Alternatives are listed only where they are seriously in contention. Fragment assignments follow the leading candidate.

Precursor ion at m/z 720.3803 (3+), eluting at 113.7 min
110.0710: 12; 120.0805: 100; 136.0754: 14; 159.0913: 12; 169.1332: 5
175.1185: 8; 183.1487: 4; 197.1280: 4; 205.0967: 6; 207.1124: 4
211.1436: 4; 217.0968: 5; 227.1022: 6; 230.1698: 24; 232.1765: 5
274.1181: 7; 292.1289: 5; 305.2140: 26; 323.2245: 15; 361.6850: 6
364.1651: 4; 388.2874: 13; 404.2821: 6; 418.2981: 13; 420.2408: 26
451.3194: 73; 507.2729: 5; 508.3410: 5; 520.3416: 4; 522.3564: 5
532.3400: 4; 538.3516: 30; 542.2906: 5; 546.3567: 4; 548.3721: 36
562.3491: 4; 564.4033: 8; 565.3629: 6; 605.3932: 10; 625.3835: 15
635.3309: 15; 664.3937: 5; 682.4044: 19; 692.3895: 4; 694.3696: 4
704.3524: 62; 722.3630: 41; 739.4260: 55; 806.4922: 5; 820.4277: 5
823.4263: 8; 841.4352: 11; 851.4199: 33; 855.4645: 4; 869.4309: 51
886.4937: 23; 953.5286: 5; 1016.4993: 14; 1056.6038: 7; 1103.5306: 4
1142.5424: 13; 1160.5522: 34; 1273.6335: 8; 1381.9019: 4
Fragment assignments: 451.32 (y1 +K(+304.21)); 538.35 (y2 +S); 625.38 (y3 +S); 682.40 (y4 +G); 739.43 (y5 +G); 886.49 (y6 +F); 1056.60 (y8 +GL); 420.24 (b1 +(+304.21)-N(+0.98)); 507.27 (b2 +S); 635.33 (b3 +Q); 722.36 (b4 +S); 869.43 (b5 +F); 1016.50 (b6 +F); 1103.53 (b7 +S); 1160.55 (b8 +G); 1273.63 (b9 +L); 520.34 (y2-H2O); 664.39 (y4-H2O); 704.35 (b4-H2O); 851.42 (b5-H2O); 1142.54 (b8-H2O); 694.37 (a4); 841.44 (a5); 205.10 (internal FG); 274.12 (internal FSG-H2O); 292.13 (internal FSG); 120.08 (immonium F); 305.21 (whole tag)
Peptide call: (+304.21)-N(+0.98)SQSFFSGLFGGSSK(+304.21) (almost certain)
PTMs: a TMTpro tag on the N-terminus, deamidation on N1 and a TMTpro tag on K15
Formula: C85[13C]14H149N19[15N]4O30
Precursor error: -0.1 ppm
Explained intensity: 71%
Bond coverage: 14 of 14
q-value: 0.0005
Protein: Alpha-soluble NSF attachment protein (Napa, Q9DB05)
Location: 23-37
Organism: Mus musculus
Measured neutral mass: 2158.119 Da
Order not fixed by the main ion series: none

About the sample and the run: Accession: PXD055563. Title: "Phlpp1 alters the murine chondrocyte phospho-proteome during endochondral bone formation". Species: Mus musculus. Recorded for this sample: material: chondrocytes; extract: total protein (unenriched); fraction: 07. Digestion of the proteins employed trypsin. The spectra were recorded on Orbitrap Fusion Lumos.